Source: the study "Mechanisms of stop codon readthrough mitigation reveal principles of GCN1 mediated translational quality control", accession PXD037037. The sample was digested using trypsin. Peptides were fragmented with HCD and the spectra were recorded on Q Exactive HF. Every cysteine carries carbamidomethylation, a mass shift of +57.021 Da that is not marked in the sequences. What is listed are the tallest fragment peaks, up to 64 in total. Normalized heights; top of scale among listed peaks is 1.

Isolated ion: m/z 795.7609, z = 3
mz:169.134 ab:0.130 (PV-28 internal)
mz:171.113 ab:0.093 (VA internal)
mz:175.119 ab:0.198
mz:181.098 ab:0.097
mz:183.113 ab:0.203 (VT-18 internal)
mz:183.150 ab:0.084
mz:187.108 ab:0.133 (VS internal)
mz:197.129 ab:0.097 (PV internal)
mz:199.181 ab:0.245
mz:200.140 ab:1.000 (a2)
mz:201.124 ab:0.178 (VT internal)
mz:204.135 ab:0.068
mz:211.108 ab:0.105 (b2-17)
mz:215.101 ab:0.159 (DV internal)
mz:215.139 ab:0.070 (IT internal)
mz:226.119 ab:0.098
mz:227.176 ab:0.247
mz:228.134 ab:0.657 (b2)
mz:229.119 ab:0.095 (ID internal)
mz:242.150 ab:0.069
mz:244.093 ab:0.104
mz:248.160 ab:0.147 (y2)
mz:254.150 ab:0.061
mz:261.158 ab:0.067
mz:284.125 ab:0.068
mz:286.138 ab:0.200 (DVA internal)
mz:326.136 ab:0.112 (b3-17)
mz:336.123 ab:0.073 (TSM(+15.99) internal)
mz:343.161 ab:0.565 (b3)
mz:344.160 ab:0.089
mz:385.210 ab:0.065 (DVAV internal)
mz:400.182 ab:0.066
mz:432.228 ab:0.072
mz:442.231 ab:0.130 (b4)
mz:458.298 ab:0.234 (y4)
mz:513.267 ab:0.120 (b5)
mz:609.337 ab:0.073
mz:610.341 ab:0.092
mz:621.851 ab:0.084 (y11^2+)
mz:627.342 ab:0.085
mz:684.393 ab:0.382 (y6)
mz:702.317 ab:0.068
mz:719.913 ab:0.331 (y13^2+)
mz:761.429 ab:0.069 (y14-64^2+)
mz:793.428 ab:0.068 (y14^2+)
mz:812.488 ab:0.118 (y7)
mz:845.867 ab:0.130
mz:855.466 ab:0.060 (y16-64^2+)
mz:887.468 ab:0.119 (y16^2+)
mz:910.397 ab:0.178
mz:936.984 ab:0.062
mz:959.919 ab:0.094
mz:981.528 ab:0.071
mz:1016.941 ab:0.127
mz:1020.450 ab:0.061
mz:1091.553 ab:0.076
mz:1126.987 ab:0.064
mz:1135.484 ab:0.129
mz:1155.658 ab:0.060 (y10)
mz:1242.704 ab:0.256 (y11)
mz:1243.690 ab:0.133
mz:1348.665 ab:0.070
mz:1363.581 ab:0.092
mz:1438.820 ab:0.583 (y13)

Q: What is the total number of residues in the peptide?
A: Residues: 22.

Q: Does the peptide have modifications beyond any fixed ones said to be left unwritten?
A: Yes. Present: oxidation on M9.

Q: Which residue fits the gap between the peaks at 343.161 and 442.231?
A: Difference 99.070, in line with valine (V) (residue mass 99.068).

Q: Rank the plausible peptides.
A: NIDVAVTSM(+15.99)PVSTEIKPEPITK
Confidence in the match: 99%